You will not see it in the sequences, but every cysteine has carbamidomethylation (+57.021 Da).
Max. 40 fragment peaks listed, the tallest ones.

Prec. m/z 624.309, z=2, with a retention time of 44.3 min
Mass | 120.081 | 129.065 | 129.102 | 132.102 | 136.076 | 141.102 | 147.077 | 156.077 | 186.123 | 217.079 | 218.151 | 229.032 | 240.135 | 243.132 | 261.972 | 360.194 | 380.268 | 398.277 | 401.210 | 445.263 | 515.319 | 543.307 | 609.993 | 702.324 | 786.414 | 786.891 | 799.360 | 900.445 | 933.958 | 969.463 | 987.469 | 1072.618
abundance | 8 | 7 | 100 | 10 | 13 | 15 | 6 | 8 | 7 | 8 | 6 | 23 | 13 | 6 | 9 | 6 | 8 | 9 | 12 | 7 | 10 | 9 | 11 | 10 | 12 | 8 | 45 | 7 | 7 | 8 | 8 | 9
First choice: KSLDVNQDSEL, probability 90%
PTMs: none | Molecular formula: C51H86N14O22 | Monoisotopic mass: 1246.6041 Da | Matched intensity: 14% | Bond coverage: 4 of 10 | Taxon: Homo sapiens
Peak annotations:
132.102: y1
243.132: y2-H2O
515.319: a5
543.307: b5
900.445: b8
969.463: b9-H2O
987.469: b9

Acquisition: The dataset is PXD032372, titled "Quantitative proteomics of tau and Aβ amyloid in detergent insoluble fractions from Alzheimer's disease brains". Taxonomy: Homo sapiens. Protein cleavage by Lys-N. Acquired on Orbitrap Eclipse with HCD.